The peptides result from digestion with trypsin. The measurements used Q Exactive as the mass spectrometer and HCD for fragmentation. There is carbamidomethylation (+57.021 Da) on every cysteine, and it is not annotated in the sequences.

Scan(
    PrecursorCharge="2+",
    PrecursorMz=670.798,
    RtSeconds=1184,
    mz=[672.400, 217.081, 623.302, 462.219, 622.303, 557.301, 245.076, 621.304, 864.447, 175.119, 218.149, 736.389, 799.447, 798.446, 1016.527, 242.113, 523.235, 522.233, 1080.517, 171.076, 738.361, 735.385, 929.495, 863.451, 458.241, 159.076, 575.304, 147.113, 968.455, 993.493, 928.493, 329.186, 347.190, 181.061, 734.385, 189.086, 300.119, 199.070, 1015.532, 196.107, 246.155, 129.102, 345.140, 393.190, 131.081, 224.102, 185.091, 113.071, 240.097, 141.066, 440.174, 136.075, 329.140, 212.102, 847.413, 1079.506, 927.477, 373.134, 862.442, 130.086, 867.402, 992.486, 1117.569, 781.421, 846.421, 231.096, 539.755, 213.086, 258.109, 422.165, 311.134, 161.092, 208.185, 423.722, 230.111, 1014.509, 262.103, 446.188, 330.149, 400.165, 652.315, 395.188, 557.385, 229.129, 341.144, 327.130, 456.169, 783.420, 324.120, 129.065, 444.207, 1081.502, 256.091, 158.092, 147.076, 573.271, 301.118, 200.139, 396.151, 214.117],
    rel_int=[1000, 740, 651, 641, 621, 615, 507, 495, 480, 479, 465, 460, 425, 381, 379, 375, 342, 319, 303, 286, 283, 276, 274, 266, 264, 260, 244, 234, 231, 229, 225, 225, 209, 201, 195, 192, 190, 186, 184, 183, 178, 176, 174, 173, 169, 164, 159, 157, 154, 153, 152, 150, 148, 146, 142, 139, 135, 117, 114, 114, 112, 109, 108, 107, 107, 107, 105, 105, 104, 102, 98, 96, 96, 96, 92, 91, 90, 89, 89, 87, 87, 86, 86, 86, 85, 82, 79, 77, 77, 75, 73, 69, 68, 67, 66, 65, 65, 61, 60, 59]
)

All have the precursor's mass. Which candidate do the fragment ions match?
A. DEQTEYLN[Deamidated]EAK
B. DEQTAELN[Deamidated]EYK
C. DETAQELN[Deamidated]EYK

Choice A, DEQTEYLN[Deamidated]EAK. Matches (b and y ions) = 10 for A, 5 for B and 2 for C.

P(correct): 99%
Matched peaks: [(129.10, "y1-H2O"), (130.09, "y1-NH3"), (136.08, "imm. Y"), (147.11, "y1"), (200.14, "y2-H2O"), (217.08, "a2"), (218.15, "y2"), (245.08, "b2"), (329.19, "y3-H2O"), (345.14, "a3"), (347.19, "y3"), (373.13, "b3"), (444.21, "y4-H2O"), (456.17, "b4-H2O"), (462.22, "y4"), (539.76, "y9-H2O++"), (557.30, "y5-H2O"), (575.30, "y5"), (738.36, "y6"), (867.40, "y7"), (968.46, "y8")]